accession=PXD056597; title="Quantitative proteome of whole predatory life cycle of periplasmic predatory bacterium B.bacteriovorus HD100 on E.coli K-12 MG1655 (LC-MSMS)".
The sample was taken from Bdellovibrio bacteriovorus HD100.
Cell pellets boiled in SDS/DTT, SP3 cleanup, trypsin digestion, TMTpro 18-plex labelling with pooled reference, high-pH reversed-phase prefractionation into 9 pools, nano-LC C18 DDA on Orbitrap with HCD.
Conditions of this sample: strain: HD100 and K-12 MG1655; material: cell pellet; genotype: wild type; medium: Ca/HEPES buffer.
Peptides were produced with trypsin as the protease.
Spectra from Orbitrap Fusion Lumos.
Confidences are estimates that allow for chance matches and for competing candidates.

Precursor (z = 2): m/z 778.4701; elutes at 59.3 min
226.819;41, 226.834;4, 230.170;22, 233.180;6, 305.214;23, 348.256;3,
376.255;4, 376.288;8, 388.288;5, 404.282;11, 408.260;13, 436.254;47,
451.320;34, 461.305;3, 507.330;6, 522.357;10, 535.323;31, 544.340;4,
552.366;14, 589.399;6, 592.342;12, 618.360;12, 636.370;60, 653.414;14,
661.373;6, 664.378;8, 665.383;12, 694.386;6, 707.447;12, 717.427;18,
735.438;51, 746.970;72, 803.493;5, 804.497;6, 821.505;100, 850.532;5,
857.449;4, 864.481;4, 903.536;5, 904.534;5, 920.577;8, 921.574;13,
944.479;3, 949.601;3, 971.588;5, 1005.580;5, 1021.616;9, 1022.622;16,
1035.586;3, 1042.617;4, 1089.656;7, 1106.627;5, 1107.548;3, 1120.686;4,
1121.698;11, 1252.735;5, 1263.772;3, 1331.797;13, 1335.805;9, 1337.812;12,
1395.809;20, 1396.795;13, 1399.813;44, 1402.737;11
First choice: [TMTpro]-MVTVPATTK[TMTpro]
Estimated confidence: 99%
Modified residues: a TMTpro tag on the N-terminus and a TMTpro tag on K9 | Elemental formula: C57[13C]14H124N12[15N]4O19S | Calculated mass: 1554.9300 Da | Precursor mass error: -2.8 ppm | Cleavages seen: 7 of 8 | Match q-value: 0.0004 | From protein: Uncharacterized protein (Bd1904, Q6MLV0) | Position in protein: 108-116 | Observed mass: 1554.926 Da | Residues the ladder does not order: P5-A6
Peak identities: y1+ +K[TMTpro] (451.320); y2+ +T (552.366); y3+ +T (653.414); y5+ +PA (821.505); y6+ +V (920.577); y7+ +T (1021.616); y8+ +V (1120.686); b1+ +[TMTpro]-M (436.254); b2+ +V (535.323); b3+ +T (636.370); b4+ +V (735.438); b6+ +PA (903.536); y5-H2O+ (803.493); b3-H2O+ (618.360); b4-H2O+ (717.427); a1+ (408.260); a2+ (507.330); a4+ (707.447); whole tag (305.214); b6+ isotope (904.534)